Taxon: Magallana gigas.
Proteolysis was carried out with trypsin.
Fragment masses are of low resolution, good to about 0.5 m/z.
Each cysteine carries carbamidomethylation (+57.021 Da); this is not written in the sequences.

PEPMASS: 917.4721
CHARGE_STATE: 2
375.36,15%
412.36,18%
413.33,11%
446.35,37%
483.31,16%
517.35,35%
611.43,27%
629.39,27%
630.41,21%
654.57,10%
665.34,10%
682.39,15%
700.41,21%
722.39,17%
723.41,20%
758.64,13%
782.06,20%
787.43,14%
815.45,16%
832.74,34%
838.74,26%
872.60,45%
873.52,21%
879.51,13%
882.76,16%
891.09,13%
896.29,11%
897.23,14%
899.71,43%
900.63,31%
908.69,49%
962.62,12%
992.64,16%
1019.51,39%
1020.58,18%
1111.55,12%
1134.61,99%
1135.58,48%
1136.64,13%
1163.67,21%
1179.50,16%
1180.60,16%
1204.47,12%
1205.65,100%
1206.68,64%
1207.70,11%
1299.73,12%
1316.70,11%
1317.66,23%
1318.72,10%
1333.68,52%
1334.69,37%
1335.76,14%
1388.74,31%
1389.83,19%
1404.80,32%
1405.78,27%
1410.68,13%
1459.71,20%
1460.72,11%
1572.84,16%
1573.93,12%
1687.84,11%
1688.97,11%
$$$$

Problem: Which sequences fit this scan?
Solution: ASLSAAQADFNQLAALDK
ID confidence: confident, 99%
Competing matches: none

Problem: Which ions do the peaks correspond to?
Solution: 1205.65 [y11], 1134.61 [y10], 1206.68 [y11 13C], 1333.68 [y12], 908.69 [precursor-H2O²⁺], 1135.58 [y10 13C], 872.60 [y8], 1019.51 [y9], 446.35 [y4], 1334.69 [y12 13C], 517.35 [y5], 1404.80 [y13], 1388.74 [b14], 1405.78 [y13 13C], 629.39 [b7], 611.43 [b7-H2O], 838.74 [y16²⁺], 1317.66 [b13], 873.52 [y8 13C], 630.41 [y6], 700.41 [b8], 1459.71 [b15], 782.06 [y15²⁺], 1389.83 [b14 13C], 1020.58 [y9 13C], 412.36 [b5-H2O], 483.31 [b6-H2O], 815.45 [b9], 1572.84 [b16], 375.36 [y3], 682.39 [b8-H2O], 787.43 [a9], 1573.93 [b16 13C], 1204.47 [b12], 1299.73 [b13-H2O], 962.62 [b10], 1460.72 [b15 13C], 1687.84 [b17], 1316.70 [y12-NH3], 1688.97 [b17 13C], 1318.72 [b13 13C]

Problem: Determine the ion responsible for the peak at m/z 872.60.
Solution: m/z: 872.60 | Ion: y8 | Description: the last 8 residues (NQLAALDK), charge 1+

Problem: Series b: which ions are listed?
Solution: b7, b8, b9, b10, b12, b13, b14, b15, b16 and b17.